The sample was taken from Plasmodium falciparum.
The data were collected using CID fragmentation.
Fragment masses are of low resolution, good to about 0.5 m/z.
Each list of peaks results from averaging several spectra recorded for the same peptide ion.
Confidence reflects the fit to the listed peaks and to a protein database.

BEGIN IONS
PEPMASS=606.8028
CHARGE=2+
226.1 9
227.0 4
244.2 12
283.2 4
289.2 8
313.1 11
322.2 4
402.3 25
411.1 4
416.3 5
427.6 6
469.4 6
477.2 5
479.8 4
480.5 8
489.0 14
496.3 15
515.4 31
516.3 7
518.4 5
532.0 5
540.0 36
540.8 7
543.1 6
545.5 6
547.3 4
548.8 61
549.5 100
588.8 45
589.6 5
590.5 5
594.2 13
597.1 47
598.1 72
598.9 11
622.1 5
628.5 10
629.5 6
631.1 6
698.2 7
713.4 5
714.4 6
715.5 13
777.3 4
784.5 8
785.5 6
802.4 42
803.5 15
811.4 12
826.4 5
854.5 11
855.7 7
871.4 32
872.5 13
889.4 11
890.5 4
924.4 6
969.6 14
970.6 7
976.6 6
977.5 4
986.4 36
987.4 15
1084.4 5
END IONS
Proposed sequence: KDS[Phospho]SSILLNR (80%); else KDSS[Phospho]SILLNR (15%)
Fragment matches, assuming the first:
226.1: b2-H2O
244.2: b2
289.2: y2
313.1: b3-H3PO4
402.3: y3
411.1: b3
515.4: y4
516.3: y4 M+1
598.1: parent-H2O^2
628.5: y5
698.2: b6
713.4: b7-H3PO4
715.5: y6
784.5: y7-H2O
802.4: y7
803.5: y7 M+1
811.4: b7
826.4: b8-H3PO4
871.4: y8-H3PO4
872.5: y8-H3PO4 M+1
924.4: b8
969.6: y8
970.6: y8 M+1
986.4: y9-H3PO4
987.4: y9-H3PO4 M+1